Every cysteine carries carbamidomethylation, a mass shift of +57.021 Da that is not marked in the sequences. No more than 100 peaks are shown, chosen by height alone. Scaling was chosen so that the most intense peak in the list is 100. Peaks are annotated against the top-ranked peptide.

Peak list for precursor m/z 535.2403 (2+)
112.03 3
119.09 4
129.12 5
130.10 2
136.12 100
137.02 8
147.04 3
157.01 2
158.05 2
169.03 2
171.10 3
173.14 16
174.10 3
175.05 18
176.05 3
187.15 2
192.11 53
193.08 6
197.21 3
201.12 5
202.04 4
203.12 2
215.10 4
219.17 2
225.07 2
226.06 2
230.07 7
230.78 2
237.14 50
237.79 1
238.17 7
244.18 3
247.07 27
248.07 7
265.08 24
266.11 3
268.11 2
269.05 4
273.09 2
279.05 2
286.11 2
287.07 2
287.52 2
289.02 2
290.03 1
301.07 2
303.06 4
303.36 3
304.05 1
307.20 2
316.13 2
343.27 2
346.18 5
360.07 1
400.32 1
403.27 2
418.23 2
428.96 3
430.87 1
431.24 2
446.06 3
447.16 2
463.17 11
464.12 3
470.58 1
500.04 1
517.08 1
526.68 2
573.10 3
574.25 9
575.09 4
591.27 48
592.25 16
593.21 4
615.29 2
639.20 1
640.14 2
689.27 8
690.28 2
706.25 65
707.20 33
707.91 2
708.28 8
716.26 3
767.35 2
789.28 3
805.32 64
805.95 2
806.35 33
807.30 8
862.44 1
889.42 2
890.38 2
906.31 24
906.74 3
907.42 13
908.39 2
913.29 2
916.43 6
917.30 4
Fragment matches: 175.05 = y1 +R | 303.06 = y2 +Q | 463.17 = y3 +C | 591.27 = y4 +Q | 706.25 = y5 +N(+0.98) | 805.32 = y6 +V | 906.31 = y7 +T | 265.08 = b2 +YT | 286.11 = y2-NH3 | 574.25 = y4-NH3 | 689.27 = y5-NH3 | 889.42 = y7-NH3 | 247.07 = b2-H2O | 346.18 = b3-H2O | 237.14 = a2 | 464.12 = y3+i | 575.09 = y4-NH3+i | 592.25 = y4+i | 690.28 = y5-NH3+i | 707.20 = y5+i | 890.38 = y7-NH3+i
Shortlist:
* YTVN(+0.98)QCQR - likely
* YTVNQCQ(+0.98)R - unlikely
* YTVNQ(+0.98)CQR - unlikely
The doubt is over which residue is modified.

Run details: The specimen is from Mus musculus. The protease here was trypsin. The fragment scans are low resolution (about ±0.5 m/z).